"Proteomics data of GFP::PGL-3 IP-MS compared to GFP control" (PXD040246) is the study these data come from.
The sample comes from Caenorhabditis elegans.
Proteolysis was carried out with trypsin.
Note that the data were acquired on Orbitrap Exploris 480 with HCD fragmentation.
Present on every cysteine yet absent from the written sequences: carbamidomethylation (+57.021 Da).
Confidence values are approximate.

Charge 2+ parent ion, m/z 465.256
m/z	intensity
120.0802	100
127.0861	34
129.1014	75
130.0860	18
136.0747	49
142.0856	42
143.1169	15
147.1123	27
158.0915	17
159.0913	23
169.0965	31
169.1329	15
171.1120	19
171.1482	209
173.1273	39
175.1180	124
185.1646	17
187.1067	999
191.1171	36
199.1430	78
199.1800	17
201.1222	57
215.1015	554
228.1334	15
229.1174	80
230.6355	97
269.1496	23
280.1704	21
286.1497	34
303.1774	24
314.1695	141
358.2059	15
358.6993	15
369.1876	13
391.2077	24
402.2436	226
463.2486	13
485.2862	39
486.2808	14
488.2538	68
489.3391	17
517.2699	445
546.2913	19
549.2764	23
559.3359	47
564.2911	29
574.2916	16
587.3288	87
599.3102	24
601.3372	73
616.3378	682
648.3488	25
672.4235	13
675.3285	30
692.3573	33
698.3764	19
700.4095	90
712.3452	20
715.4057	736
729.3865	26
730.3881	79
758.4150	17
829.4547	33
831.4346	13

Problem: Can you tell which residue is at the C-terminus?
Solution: R = arginine.

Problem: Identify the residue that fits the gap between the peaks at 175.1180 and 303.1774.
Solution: With a residue mass of 128.0586, glutamine (Q) matches the gap of 128.0594.

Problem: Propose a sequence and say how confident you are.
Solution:
1. DVVVDVQR - very high

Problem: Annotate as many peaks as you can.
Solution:
| m/z | ion |
|---|---|
| 158.09 | y1-NH3 |
| 171.15 | internal VV-CO |
| 175.12 | y1 |
| 187.11 | a2 |
| 199.14 | internal VV |
| 215.10 | b2 |
| 228.13 | internal VQ |
| 286.15 | y2-NH3 |
| 303.18 | y2 |
| 314.17 | b3 |
| 358.21 | y6++ |
| 402.24 | y3 |
| 517.27 | y4 |
| 599.31 | y5-NH3 |
| 616.34 | y5 |
| 698.38 | y6-NH3 |
| 715.41 | y6 |

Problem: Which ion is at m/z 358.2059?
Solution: The ion y6++ accounts for m/z 358.2059: the last 6 residues (VVDVQR), charge 2+.

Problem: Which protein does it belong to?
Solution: RNA helicase (ddx-19, Q22308), residues 600 to 607.